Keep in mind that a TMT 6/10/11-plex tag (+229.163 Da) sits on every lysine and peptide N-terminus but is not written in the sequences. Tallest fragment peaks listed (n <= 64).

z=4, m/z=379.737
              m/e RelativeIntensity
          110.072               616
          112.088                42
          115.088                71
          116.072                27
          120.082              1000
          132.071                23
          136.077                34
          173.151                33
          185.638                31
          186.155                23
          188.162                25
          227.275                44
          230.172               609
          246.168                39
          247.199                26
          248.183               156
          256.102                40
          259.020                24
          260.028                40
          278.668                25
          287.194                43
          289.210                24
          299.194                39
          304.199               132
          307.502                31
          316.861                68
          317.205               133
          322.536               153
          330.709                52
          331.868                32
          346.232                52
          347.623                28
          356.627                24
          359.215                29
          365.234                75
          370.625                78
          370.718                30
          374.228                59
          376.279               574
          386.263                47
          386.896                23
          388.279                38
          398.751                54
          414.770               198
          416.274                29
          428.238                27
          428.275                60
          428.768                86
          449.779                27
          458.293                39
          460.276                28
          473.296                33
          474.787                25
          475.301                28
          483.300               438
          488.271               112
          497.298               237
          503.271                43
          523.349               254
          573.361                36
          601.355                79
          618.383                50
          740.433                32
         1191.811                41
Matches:
  GSNLRVHFK (secure, 99%)
Modifications: only the fixed ones
Molecular formula: C63[13C]8H116N18[15N]2O16
Calculated monoisotopic mass: 1514.9087 Da
Bonds covered: 7 of 8
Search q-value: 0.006
Source protein: Large ribosomal subunit protein uL22 (RPL17, P18621)
Protein positions: 19-27
Observed mass: 1514.919 Da
Annotated peaks:
mz,ion
110.072,immonium H
112.088,immonium R-NH3
120.082,immonium F
230.172,intact tag
287.194,b1
330.709,y3++
331.868,b7+++
346.232,a2
370.718,b5-NH3++
374.228,b2
376.279,y1
428.768,b6++
449.779,y5-NH3++
458.293,y5++
460.276,a3
488.271,b3
497.298,b7++
523.349,y2
573.361,a4
601.355,b4
740.433,b5-NH3

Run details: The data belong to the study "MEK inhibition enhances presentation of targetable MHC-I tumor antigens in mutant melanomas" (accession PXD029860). The sample was prepared from Homo sapiens. The sample: strain: SK-MEL-28; material: melanoma cells. Digestion protease: trypsin. Setup: Orbitrap Exploris 480, HCD.